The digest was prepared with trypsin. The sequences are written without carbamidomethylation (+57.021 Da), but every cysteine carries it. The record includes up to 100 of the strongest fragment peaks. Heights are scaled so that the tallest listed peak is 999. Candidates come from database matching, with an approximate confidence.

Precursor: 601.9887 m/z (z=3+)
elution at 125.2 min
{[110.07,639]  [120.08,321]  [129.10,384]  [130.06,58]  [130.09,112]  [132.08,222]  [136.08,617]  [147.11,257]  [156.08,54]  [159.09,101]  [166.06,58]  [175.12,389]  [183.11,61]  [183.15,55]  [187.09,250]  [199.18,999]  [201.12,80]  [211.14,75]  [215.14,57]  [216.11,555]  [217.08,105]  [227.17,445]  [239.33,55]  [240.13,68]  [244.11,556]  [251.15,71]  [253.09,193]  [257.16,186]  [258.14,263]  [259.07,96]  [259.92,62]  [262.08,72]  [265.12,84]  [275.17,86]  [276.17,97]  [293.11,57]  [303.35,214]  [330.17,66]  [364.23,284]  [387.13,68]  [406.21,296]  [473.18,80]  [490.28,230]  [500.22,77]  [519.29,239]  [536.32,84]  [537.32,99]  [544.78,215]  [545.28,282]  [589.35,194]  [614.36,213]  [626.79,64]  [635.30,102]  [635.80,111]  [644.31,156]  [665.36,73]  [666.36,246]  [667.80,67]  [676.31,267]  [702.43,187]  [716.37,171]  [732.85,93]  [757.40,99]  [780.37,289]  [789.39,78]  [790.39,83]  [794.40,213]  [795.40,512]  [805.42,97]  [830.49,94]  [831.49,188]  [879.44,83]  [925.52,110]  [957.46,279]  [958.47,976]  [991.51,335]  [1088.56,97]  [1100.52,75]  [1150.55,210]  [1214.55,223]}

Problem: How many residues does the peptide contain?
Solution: The peptide is 15 residues long.

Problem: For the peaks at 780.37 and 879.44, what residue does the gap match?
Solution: The two peaks differ by 99.07; this matches valine (V), residue mass 99.07.

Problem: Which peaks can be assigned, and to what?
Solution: 147.11: y(1)+ | 275.17: y(2)+ | 406.21: y(3)+ | 519.29: y(4)+ | 780.37: y(6)+ | 879.44: y(7)+ | 1214.55: y(10)+ | 676.31: y(11)++ | 732.85: y(12)++ | 789.39: y(13)++ | 227.17: b(2)+ | 925.52: b(8)+ | 129.10: y(1)-H2O+ | 130.09: y(1)-NH3+ | 257.16: y(2)-H2O+ | 258.14: y(2)-NH3+ | 716.37: y(6)-CH4SO+ | 1150.55: y(10)-CH4SO+ | 644.31: y(11)-CH4SO++ | 667.80: y(11)-NH3++ | 757.40: y(13)-CH4SO++ | 199.18: a(2)+ | 364.23: LIH internal | 473.18: HN[Deamidated]GY internal | 110.07: imm. H | 136.08: imm. Y

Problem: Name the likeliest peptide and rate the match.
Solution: IILIHN[Deamidated]GYVNM[Oxidation]IMQK
Confidence in the match: 0.90

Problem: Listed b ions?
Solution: b2 and b8.

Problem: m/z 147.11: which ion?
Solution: m/z 147.11: y(1)+, the last residue (K), charge 1+.

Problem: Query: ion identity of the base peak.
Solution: m/z 199.18 is assigned as a(2)+, that is, the first 2 residues (II), charge 1+, minus CO.